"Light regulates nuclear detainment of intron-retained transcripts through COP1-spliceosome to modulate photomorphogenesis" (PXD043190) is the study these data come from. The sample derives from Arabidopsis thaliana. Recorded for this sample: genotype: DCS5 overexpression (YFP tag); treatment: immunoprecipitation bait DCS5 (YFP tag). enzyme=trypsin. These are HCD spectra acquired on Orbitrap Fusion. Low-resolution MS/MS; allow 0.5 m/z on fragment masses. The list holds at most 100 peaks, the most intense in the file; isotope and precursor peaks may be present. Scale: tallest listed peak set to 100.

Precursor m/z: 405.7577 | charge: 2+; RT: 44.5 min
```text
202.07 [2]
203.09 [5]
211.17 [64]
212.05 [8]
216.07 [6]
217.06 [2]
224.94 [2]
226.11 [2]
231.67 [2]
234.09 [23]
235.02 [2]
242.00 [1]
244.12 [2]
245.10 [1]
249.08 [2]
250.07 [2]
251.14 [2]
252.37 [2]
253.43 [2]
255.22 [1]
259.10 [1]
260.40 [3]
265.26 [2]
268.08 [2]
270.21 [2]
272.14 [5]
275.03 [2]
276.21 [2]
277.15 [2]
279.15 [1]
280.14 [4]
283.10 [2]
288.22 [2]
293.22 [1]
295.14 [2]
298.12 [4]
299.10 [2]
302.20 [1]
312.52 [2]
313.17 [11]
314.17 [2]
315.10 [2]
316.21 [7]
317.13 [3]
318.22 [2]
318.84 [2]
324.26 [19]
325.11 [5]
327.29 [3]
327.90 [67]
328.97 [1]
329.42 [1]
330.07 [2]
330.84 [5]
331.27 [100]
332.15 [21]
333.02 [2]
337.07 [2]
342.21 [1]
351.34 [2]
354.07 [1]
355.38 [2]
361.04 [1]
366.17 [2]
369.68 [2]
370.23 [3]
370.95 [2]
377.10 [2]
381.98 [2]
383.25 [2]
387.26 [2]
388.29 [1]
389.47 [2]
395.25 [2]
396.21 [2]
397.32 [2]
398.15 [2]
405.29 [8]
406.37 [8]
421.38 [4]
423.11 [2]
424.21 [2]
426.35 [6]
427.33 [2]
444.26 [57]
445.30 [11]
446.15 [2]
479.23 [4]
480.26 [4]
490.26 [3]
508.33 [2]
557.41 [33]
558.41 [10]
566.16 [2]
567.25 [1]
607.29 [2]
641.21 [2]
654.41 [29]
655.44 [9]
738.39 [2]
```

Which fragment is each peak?
234.09 → y2
313.17 → y3-H2O
327.90 → y6++
331.27 → y3
426.35 → y4-H2O
444.26 → y4
445.30 → y4 13C
557.41 → y5
558.41 → y5 13C
654.41 → y6
655.44 → y6 13C

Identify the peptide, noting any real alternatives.
GVPLLPSK - very strong

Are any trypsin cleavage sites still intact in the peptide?
Zero.

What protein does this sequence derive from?
Patellin-4 (PATL4, Q94C59), residues 207 to 214 (shared; other genes: 3).

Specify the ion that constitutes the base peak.
It is y3 at m/z 331.27: the last 3 residues (PSK), charge 1+.

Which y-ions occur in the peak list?
y2, y3, y4, y5 and y6.